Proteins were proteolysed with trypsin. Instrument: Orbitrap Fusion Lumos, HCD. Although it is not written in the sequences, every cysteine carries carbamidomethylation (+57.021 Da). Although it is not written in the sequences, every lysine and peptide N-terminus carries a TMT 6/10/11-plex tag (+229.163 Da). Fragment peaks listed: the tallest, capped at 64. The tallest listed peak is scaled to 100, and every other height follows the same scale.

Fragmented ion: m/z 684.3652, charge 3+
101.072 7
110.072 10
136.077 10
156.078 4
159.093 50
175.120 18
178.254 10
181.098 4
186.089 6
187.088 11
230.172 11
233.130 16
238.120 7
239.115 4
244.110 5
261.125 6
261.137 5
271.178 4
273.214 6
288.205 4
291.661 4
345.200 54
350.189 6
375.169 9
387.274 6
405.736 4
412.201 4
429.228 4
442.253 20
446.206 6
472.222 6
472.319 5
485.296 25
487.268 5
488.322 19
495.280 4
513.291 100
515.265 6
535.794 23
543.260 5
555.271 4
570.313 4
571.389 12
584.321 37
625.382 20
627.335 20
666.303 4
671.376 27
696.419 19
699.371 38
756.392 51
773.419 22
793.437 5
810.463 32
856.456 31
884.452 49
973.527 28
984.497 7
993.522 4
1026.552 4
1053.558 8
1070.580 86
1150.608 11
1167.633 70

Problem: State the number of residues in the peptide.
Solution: The peptide is 16 residues long.

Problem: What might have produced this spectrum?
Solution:
1. DPAWGQPPYNAHTVLR - 99%

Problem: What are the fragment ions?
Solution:
- b3, 513.291
- y9, 1070.580
- y10, 1167.633
- b1, 345.200
- b5, 756.392
- W immonium, 159.093
- b6, 884.452
- b4, 699.371
- y10(2+), 584.321
- y7, 810.463
- a6, 856.456
- y8, 973.527
- a4, 671.376
- a3, 485.296
- y9(2+), 535.794
- y5, 625.382
- b2, 442.253
- y6, 696.419
- y4, 488.322
- y1, 175.120
- internal PY-CO, 233.130
- tag ion, 230.172
- y10-NH3, 1150.608
- Y immonium, 136.077
- H immonium, 110.072
- internal PYN, 375.169
- y9-NH3, 1053.558
- Q immonium, 101.072
- internal GQ, 186.089
- internal PY, 261.125
- y3, 387.274
- internal PYNA, 446.206
- internal PPYN, 472.222
- internal WG, 244.110
- y7-NH3, 793.437
- internal PPYNA, 543.260
- y8(2+), 487.268
- y2, 288.205
- y2-NH3, 271.178
- internal PAWG, 412.201
- b3-H2O, 495.280
- y7(2+), 405.736
- internal HT, 239.115

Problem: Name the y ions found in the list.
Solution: y1, y2, y3, y4, y5, y6, y7, y8, y9 and y10.

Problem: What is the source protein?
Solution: Electron-transferring-flavoprotein dehydrogenase (Dhaf_2774, B8FX79), residues 90 to 105.